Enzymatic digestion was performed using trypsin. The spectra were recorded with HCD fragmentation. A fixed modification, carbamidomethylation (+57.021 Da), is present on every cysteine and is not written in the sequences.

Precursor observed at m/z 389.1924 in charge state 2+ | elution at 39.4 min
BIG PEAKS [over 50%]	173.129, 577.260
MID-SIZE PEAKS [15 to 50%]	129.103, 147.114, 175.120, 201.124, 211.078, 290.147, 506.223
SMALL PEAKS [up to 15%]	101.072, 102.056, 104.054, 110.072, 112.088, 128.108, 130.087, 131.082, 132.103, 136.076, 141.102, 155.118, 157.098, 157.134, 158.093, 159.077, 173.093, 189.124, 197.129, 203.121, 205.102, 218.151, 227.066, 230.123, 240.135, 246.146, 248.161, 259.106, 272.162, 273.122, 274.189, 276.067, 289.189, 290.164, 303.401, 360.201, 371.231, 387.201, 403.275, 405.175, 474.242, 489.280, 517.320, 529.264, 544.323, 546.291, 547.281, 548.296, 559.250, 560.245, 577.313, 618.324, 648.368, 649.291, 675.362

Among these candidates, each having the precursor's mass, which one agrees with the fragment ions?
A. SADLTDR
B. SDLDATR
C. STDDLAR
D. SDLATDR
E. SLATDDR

Option E.

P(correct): 99%
Identified fragments:
m/z 173.129: a2
m/z 577.260: y5
m/z 201.124: b2
m/z 290.147: y2
m/z 175.120: y1
m/z 506.223: y4
m/z 559.250: y5-H2O
m/z 405.175: y3
m/z 173.093: int AT
m/z 158.093: y1-NH3
m/z 273.122: y2-NH3
m/z 112.088: imm. R-NH3
m/z 272.162: b3